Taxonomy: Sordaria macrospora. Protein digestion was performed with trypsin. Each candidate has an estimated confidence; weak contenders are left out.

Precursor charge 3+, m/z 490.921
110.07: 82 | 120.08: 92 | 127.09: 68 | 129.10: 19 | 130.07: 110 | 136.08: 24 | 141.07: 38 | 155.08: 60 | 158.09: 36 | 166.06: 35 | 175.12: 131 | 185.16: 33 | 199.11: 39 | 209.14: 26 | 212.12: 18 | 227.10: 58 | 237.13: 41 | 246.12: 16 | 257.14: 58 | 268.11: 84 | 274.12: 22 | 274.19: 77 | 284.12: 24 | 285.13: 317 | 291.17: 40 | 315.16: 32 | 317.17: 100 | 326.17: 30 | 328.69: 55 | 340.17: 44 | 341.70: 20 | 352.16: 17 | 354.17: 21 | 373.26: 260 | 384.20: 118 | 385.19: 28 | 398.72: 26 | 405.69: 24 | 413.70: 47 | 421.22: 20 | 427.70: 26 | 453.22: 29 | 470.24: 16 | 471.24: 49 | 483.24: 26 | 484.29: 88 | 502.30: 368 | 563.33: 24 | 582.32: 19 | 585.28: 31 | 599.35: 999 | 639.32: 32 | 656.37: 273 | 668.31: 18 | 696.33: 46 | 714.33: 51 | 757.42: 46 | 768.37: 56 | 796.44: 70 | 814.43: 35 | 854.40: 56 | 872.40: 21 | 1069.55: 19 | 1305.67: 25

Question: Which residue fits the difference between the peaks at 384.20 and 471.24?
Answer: gap=87.04; residue=serine (S); residue mass=87.03

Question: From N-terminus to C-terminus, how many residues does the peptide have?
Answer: 13 residues long.

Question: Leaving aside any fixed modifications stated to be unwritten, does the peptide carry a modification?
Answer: Nope.

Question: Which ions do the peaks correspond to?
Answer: imm H 110.07, imm F 120.08, int GP-CO 127.09, int GP 155.08, y_1-NH3 158.09, y_1 175.12, int PE-CO 199.11, int HV-CO 209.14, int PE 227.10, int HV 237.13, int SW-CO 246.12, a_2 257.14, int SW 274.12, y_2 274.19, int GPE 284.12, b_2 285.13, y_5-H2O^2 291.17, int PEV 326.17, y_6^2 328.69, y_3 373.26, b_3 384.20, y_8-H2O^2 398.72, b_8-H2O^2 427.70, b_4-H2O 453.22, b_4 471.24, y_4-H2O 484.29, y_4 502.30, y_5-NH3 582.32, y_5 599.35, y_6 656.37, b_6 714.33, y_7 757.42, y_8-H2O 796.44, b_8-H2O 854.40, b_8 872.40, y_10-H2O 1069.55, y_12-H2O 1305.67

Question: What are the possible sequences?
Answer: FHVSWGTGPEVVR (secure, 99%)

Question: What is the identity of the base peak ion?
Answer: m/z 599.35 represents y_5, namely the last 5 residues (PEVVR), charge 1+.